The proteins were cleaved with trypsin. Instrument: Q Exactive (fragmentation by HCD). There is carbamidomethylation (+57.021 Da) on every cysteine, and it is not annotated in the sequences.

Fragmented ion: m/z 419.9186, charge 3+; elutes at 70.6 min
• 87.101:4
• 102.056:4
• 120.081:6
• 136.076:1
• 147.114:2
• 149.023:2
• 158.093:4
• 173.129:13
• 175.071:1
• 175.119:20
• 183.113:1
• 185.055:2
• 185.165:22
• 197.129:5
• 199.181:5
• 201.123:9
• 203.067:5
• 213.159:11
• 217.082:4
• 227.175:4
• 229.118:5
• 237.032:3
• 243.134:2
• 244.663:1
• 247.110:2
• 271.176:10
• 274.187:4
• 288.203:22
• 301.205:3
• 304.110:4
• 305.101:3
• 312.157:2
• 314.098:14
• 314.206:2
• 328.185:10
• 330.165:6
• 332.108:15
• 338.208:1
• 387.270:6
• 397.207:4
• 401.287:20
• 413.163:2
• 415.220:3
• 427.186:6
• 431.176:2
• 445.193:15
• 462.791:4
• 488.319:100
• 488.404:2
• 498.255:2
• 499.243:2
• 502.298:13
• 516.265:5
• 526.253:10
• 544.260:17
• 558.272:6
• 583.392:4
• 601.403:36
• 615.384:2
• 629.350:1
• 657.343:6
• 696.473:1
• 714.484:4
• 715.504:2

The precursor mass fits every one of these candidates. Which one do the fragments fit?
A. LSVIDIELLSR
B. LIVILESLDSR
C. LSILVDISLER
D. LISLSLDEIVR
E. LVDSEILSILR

LVDSEILSILR, candidate E. Per candidate, the matched b and y ions number 4 for A, 2 for B, 3 for C, 5 for D and 13 for E.

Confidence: 99%
Assignments: 488.32 [y4]; 601.40 [y5]; 288.20 [y2]; 185.17 [a2]; 401.29 [y3]; 175.12 [y1]; 544.26 [b5]; 332.11 [int DSE]; 445.19 [int DSEI]; 314.10 [int DSE-H2O]; 173.13 [int LS-CO]; 213.16 [b2]; 526.25 [b5-H2O]; 271.18 [y2-NH3]; 328.19 [b3]; 201.12 [int LS]; 330.17 [int SEI]; 657.34 [b6]; 516.27 [a5]; 203.07 [int DS]; 199.18 [int IL-CO]; 227.18 [int IL]; 583.39 [y5-H2O]; 217.08 [int SE]; 397.21 [b4-H2O]; 102.06 [imm E]; 714.48 [y6]; 158.09 [y1-NH3]; 415.22 [b4]; 301.21 [y5^2]; 243.13 [int EI]; 312.16 [int SEI-H2O]; 185.06 [int DS-H2O]; 431.18 [int VDSE]; 314.21 [int ILS]; 629.35 [a6]; 175.07 [int DS-CO]; 696.47 [y6-H2O]; 244.66 [y4^2]; 183.11 [int LS-H2O]